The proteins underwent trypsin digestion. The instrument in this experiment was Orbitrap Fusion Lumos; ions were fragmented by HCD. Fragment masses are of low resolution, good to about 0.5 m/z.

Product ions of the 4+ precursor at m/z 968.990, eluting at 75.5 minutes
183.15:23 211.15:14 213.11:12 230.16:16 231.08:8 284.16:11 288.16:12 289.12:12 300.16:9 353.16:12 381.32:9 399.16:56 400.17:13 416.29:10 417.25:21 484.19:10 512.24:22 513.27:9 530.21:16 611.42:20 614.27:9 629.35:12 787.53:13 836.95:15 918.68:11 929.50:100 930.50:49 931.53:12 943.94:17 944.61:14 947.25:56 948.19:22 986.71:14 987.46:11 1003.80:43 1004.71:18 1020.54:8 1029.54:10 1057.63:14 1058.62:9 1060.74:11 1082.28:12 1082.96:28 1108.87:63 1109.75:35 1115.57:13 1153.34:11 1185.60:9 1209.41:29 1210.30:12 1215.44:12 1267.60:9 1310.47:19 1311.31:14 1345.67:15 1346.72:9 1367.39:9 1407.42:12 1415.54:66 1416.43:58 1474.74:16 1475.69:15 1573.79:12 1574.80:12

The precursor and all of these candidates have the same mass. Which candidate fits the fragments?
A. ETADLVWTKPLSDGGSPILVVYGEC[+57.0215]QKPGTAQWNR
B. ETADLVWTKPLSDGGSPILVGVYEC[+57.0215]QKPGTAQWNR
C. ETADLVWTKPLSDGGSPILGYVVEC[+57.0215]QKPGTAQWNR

C.

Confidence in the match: 99%
Peak assignments: y2 at 289.12; y8 at 929.50; y9 at 1057.63; y10 at 1185.60; y11 at 1345.67; y12 at 1474.74; y13 at 1573.79; y14^2 at 836.95; y15^2 at 918.68; y16^2 at 947.25; y17^2 at 1003.80; y19^2 at 1108.87; y22^2 at 1209.41; y24^2 at 1310.47; y26^2 at 1415.54; y26^3 at 943.94; y27^3 at 986.71; y28^3 at 1020.54; y29^3 at 1082.28; y30^3 at 1115.57; b4 at 417.25; b5 at 530.21; b6 at 629.35; b2-H2O at 213.11; b3-H2O at 284.16; b4-H2O at 399.16; b5-H2O at 512.24; b6-H2O at 611.42; b4-H2O isotope at 400.17; b5-H2O isotope at 513.27; y8 isotope at 930.50; y9 isotope at 1058.62; y11 isotope at 1346.72; y12 isotope at 1475.69; y13 isotope at 1574.80